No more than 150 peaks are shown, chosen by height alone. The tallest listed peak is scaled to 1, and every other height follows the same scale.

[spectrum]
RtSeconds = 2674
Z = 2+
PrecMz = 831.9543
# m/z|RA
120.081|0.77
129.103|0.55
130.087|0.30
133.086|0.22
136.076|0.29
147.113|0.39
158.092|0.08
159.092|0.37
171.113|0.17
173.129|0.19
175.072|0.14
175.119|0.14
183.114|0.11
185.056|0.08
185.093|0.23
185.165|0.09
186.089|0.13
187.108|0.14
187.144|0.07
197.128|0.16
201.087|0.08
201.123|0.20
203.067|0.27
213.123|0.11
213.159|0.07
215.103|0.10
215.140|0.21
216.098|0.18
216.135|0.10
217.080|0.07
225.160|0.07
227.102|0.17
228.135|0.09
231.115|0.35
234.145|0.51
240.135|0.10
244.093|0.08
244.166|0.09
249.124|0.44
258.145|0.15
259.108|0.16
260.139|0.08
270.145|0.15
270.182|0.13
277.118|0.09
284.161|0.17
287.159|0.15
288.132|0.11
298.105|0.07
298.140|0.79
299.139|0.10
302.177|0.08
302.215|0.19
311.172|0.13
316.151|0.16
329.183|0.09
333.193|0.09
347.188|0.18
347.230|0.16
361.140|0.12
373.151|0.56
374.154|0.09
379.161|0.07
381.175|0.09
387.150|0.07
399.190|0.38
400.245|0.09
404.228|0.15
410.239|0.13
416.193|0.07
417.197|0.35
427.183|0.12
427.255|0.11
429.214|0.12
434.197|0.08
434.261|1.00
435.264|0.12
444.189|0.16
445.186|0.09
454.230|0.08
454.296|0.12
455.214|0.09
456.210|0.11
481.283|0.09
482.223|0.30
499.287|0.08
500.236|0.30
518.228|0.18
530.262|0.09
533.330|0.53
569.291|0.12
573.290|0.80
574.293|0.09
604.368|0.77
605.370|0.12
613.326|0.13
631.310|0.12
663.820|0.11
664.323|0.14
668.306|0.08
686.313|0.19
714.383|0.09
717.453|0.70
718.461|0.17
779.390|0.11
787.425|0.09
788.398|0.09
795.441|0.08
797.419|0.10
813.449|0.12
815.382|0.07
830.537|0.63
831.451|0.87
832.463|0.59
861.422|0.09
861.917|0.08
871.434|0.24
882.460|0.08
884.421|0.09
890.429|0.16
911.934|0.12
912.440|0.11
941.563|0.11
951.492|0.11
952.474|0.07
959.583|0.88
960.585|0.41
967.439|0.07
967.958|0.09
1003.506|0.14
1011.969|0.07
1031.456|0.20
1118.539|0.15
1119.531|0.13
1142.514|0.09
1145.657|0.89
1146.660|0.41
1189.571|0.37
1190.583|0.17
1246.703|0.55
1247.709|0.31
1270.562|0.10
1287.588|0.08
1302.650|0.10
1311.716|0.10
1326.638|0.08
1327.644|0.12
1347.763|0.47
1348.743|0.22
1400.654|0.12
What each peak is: 147.113: y1 +K | 234.145: y2 +S | 347.230: y3 +L | 434.261: y4 +S | 533.330: y5 +V | 604.368: y6 +A | 717.453: y7 +L | 959.583: y9 +EI | 1145.657: y10 +W | 1246.703: y11 +T | 1347.763: y12 +T | 203.067: b2 +DS | 316.151: b3 +I | 417.197: b4 +T | 129.103: y1-H2O | 130.087: y1-NH3 | 216.135: y2-H2O | 941.563: y9-H2O | 185.056: b2-H2O | 298.140: b3-H2O | 399.190: b4-H2O | 500.236: b5-H2O | 686.313: b6-H2O | 175.072: a2 | 171.113: internal-AV | 173.129: internal-SI-CO | 183.114: internal-SI-H2O | 187.108: internal-VS | 187.144: internal-IT-CO | 197.128: internal-IT-H2O | 201.123: internal-SI | 215.140: internal-IT | 240.135: internal-AVS-H2O | 258.145: internal-AVS | 427.255: internal-EILA | 429.214: internal-WEI | 518.228: internal-TTWE | 530.262: internal-TWEI | 159.092: imm(W) | 435.264: y4 isotope | 605.370: y6 isotope | 718.461: y7 isotope | 960.585: y9 isotope | 1146.660: y10 isotope | 1247.709: y11 isotope
ID: DSITTWEILAVSLSK
Est. probability: 99%
Chemical formula: C75H123N17O25
Precursor mass error: +3.9 ppm
Matched intensity: 47%
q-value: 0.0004
Observed mass: 1661.894 Da
Residues whose order the peaks leave open: D1-S2, E7-I8

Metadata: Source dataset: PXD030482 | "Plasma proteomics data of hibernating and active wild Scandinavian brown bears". The sample under study is from Ursus arctos arctos. The sample: material: blood plasma (EDTA); extract: 50K MWCO filter permeate. The peptides come from proteins digested with trypsin. Precursors were fragmented using HCD; instrument: Q Exactive HF.